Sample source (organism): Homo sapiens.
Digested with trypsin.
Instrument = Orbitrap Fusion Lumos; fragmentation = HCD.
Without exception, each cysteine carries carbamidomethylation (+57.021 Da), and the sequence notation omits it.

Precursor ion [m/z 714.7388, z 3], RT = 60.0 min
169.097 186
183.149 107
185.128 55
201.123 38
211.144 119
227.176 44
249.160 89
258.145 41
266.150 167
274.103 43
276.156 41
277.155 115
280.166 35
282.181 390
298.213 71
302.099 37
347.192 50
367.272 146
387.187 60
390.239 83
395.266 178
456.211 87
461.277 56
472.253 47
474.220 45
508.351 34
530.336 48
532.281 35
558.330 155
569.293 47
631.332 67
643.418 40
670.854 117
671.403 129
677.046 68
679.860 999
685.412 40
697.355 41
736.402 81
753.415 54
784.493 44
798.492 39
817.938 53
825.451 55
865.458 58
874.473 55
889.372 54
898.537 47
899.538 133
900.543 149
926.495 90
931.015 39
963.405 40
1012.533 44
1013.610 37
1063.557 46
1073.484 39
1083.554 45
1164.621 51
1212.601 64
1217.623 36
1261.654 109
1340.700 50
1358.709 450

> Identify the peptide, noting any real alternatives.
1) IPALLYIPPTHTFLAFAEK [99%]

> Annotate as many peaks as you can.
PA internal (169.097), a2 (183.149), AL internal (185.128), b2 (211.144), LL internal (227.176), LY-28 internal (249.160), y2-18 (258.145), y2 (276.156), LY internal (277.155), b3 (282.181), ALL internal (298.213), y3 (347.192), a4 (367.272), LLY internal (390.239), b4 (395.266), ALLY internal (461.277), b5 (508.351), y9^2+ (532.281), PALLY internal (558.330), y11^2+ (631.332), a6 (643.418), y12-18^2+ (670.854), b6 (671.403), y18^3+ (677.046), y12^2+ (679.860), y13^2+ (736.402), b7 (784.493), y14^2+ (817.938), y7 (825.451), y15-18^2+ (865.458), y15^2+ (874.473), y8 (926.495), y16^2+ (931.015), y9 (1063.557), y10 (1164.621), y11 (1261.654), y12-18 (1340.700), y12 (1358.709)